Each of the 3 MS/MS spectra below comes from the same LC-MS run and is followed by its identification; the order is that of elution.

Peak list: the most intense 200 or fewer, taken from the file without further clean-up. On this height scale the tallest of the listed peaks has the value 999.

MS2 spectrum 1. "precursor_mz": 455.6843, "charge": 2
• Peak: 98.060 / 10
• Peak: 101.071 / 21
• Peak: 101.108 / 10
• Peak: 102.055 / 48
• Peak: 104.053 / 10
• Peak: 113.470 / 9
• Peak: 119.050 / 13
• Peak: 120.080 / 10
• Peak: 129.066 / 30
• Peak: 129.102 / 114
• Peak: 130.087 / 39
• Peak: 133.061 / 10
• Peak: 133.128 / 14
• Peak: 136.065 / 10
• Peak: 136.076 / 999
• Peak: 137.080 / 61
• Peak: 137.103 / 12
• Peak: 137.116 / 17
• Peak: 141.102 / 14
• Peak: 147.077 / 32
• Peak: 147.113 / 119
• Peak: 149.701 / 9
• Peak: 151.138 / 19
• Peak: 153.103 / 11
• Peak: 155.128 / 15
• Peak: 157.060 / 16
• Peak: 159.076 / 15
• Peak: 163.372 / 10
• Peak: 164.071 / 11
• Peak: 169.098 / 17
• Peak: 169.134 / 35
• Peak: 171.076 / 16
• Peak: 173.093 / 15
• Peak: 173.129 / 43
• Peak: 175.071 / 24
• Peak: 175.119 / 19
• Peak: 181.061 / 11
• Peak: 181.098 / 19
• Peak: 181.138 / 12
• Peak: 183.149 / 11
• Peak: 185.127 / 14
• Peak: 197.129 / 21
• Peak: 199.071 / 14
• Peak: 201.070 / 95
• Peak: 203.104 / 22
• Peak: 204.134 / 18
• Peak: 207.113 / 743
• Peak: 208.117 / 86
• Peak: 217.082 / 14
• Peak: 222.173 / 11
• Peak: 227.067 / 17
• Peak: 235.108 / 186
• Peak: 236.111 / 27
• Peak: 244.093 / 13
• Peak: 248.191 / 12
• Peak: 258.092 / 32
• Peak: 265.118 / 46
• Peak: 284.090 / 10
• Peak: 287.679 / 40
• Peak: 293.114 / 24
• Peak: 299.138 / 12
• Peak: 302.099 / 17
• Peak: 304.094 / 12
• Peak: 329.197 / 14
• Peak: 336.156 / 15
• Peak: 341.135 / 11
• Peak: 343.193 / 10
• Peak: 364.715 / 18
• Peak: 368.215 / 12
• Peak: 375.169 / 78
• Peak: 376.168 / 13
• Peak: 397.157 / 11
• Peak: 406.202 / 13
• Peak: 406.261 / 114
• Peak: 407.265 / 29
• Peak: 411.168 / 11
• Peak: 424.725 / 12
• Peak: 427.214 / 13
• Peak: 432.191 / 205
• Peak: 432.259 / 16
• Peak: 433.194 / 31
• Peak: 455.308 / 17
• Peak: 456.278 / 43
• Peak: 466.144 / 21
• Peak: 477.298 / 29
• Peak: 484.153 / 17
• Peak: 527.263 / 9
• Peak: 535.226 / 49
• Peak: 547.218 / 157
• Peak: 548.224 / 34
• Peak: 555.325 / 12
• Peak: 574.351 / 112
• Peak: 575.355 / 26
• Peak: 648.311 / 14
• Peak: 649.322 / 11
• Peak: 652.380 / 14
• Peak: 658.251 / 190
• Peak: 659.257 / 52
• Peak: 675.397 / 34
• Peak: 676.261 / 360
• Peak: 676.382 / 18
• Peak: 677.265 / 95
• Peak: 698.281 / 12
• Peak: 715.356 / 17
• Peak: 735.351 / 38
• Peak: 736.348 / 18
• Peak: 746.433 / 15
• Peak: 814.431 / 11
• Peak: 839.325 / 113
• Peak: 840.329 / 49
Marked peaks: 147.113 y(1), 375.169 y(2), 432.191 y(3), 547.218 y(4), 676.261 y(5), 839.325 y(6), 235.108 b(2), 129.102 y(1)-H2O, 130.087 y(1)-NH3, 658.251 y(5)-H2O, 207.113 a(2), 336.156 a(3), 265.118 int. YE-CO, 284.090 int. EDG-H2O, 293.114 int. YE, 302.099 int. EDG, 101.108 imm. K, 102.055 imm. E, 136.076 imm. Y, 137.080 imm. Y+i, 208.117 a(2)+i, 236.111 b(2)+i, 433.194 y(3)+i, 548.224 y(4)+i, 659.257 y(5)-H2O+i, 677.265 y(5)+i, 840.329 y(6)+i
Candidates:
  AYEDGC[+125.0477]K: very likely

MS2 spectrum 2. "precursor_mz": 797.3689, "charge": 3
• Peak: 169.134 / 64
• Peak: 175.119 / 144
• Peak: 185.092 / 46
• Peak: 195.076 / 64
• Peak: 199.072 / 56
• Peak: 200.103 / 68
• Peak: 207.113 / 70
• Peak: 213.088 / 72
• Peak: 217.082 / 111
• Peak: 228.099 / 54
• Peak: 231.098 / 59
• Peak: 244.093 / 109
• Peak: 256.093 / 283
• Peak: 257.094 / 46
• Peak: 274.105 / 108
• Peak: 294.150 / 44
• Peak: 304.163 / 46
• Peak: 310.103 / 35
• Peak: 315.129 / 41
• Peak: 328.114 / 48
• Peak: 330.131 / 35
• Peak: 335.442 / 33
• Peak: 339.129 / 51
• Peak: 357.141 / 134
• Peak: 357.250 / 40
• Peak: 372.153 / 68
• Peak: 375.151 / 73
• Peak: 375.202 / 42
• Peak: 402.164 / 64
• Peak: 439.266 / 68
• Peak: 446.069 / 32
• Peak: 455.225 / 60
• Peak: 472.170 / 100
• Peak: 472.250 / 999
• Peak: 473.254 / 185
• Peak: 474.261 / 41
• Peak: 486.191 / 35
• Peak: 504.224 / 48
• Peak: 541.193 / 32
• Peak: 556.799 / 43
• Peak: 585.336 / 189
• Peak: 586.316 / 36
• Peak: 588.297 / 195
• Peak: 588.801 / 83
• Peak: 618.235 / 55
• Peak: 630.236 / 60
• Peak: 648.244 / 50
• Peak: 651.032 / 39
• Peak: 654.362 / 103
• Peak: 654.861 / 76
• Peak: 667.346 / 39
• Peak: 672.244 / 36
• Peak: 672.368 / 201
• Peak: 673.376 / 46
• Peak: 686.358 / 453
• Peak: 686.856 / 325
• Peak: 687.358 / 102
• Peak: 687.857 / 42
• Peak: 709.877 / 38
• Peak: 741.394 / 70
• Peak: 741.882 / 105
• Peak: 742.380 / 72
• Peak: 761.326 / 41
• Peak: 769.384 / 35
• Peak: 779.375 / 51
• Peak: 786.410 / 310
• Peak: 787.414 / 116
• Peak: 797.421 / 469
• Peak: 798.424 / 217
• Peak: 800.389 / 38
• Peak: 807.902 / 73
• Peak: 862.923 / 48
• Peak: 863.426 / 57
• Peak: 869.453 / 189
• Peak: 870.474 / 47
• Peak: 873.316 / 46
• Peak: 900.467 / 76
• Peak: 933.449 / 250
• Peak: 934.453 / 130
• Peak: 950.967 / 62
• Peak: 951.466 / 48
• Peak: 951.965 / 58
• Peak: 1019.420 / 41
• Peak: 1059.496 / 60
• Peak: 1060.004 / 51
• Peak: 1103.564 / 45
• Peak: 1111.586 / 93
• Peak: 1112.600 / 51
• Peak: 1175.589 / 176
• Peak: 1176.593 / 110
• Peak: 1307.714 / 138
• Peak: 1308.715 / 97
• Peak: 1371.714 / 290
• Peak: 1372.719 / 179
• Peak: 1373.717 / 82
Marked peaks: 175.119 y(1), 304.163 y(2), 375.202 y(3), 472.250 y(4), 585.336 y(5), 672.368 y(6), 786.410 y(7), 933.449 y(8), 1175.589 y(9), 588.297 y(9)^2, 1371.714 y(11), 686.358 y(11)^2, 807.902 y(13)^2, 950.967 y(16)^2, 274.105 b(3), 375.151 b(4), 648.244 b(7), 455.225 y(4)-NH3, 654.362 y(6)-H2O, 769.384 y(7)-NH3, 869.453 y(8)-CH4SO, 1111.586 y(9)-CH4SO, 1307.714 y(11)-CH4SO, 741.882 y(12)-NH3^2, 862.923 y(14)-H2O^2, 863.426 y(14)-NH3^2, 256.093 b(3)-H2O, 357.141 b(4)-H2O, 472.170 b(5)-H2O, 630.236 b(7)-H2O, 873.316 b(9)-H2O, 199.072 int. SE-H2O, 200.103 int. AQ, 213.088 int. ET-H2O, 217.082 int. SE, 231.098 int. ET, 244.093 int. QD, 315.129 int. AQD, 372.153 int. QDQ, 402.164 int. DSAQ, 439.266 int. PVK(gg), 504.224 int. K(gg)M(ox)N, 257.094 b(3)-H2O+i, 473.254 y(4)+i, 474.261 y(4)+2i, 588.801 y(9)^2+i, 673.376 y(6)+i, 686.856 y(11)^2+i, 687.358 y(11)^2+2i, 687.857 y(11)^2+3i, 742.380 y(12)-NH3^2+i, 787.414 y(7)+i, 934.453 y(8)+i, 951.466 y(16)^2+i, 951.965 y(16)^2+2i, 1176.593 y(9)+i, 1308.715 y(11)-CH4SO+i, 1372.719 y(11)+i, 1373.717 y(11)+2i
Candidates:
  GSETDSAQDQPVK(gg)M(ox)NSLPAER: near certain
Calculated mass: 2389.0816 Da
Mass error: +1.4 ppm
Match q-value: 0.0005

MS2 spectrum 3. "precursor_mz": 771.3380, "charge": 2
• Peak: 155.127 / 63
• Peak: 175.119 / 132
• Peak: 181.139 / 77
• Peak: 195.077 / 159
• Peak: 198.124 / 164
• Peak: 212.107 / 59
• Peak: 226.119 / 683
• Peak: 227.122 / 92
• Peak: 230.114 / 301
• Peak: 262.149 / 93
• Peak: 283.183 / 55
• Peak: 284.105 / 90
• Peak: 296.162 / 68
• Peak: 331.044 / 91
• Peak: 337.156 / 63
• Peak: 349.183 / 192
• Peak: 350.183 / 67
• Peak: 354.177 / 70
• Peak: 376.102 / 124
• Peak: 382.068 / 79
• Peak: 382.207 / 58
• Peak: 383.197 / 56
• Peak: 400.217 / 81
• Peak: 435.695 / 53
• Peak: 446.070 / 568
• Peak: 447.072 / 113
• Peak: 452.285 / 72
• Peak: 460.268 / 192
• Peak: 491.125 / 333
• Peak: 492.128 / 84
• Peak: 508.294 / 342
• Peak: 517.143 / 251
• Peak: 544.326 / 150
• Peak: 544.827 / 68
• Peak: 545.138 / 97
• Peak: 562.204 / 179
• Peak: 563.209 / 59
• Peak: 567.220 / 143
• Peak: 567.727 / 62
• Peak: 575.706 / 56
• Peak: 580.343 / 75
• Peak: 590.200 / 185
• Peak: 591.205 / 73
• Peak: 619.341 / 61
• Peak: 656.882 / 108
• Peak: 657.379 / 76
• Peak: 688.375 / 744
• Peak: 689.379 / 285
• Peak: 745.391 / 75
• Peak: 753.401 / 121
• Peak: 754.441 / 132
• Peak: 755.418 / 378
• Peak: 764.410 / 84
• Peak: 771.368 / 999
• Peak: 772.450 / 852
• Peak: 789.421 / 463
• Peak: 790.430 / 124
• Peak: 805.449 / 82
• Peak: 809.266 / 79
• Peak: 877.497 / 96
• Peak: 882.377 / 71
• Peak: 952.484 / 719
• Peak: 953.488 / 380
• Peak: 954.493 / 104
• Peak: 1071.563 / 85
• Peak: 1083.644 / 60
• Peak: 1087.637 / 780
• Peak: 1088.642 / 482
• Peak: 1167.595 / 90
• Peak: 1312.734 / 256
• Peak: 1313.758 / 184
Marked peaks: 175.119 y(1), 262.149 y(2), 349.183 y(3), 688.375 y(5), 789.421 y(6), 952.484 y(7), 376.102 b(2), 491.125 b(3), 590.200 b(4), 350.183 y(3)+i, 492.128 b(3)+i, 591.205 b(4)+i, 689.379 y(5)+i, 790.430 y(6)+i, 953.488 y(7)+i, 954.493 y(7)+2i
Candidates:
  C[+125.0477]M[+15.9949]DVYTPK[+114.0429]SSR: very likely

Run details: organism=Homo sapiens. The study asks how cells tolerate RNA damage caused by the chemotherapeutic nucleoside analogue azacytidine, and identifies RNF25 as a resistance factor and GCN1/GCN2 as mediators of the integrated stress response. Triple-SILAC-labelled HAP1 cells of different genotypes (control AAVS, RNF25, GCN1 or GCN2 knockout) were treated with cytidine or azacytidine for 4 hours. Labels were pooled, and ubiquitylome (diGly) and phosphoproteome enrichments were analysed. Sample conditions: strain: HAP1; material: cells; dose: 5 µM; time: 4 hours; extract: diGly (ubiquitin remnant) peptide enrichment. Protease for the digest: trypsin. Acquired on Q Exactive Plus with HCD.